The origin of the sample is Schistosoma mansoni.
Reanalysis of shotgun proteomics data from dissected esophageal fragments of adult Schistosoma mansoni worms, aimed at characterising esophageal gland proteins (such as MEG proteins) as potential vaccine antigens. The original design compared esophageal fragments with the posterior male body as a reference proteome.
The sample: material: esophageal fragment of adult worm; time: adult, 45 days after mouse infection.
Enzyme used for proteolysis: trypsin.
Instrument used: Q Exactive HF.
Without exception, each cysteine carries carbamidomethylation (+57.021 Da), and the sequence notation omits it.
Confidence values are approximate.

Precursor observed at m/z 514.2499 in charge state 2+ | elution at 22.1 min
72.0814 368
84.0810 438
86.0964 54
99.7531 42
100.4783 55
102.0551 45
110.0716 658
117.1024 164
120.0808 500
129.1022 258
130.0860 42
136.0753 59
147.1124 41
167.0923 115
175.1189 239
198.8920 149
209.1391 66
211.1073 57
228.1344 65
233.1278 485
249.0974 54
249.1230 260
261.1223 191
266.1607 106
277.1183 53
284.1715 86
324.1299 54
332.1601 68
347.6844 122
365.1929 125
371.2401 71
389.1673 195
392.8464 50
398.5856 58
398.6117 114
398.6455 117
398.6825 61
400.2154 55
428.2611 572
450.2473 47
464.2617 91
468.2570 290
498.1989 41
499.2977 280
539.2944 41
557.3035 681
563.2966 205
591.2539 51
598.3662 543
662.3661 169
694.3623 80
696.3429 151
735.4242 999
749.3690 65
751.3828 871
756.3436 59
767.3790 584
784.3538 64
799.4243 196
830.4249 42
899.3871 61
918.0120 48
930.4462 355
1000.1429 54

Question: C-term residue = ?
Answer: Arginine (R).

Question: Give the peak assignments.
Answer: {"immonium V": 72.0814, "immonium E": 102.0551, "immonium H": 110.0716, "immonium F": 120.0808, "y1": 175.1189, "a2": 249.1230, "b2": 277.1183, "int EGH": 324.1299, "y6 2+": 347.6844, "y3": 371.2401, "y4": 428.2611, "y5-H2O": 539.2944, "y5": 557.3035, "y6": 694.3623, "y7": 751.3828}

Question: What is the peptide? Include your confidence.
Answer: FEGHEGPVR (99%)

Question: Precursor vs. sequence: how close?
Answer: m/z (calc) = 514.2514; error = -3.0 ppm.

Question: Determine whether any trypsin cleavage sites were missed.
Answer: No site was missed.

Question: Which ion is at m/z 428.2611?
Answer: The ion y4 gives the peak at m/z 428.2611; it corresponds to the last 4 residues (GPVR), charge 1+.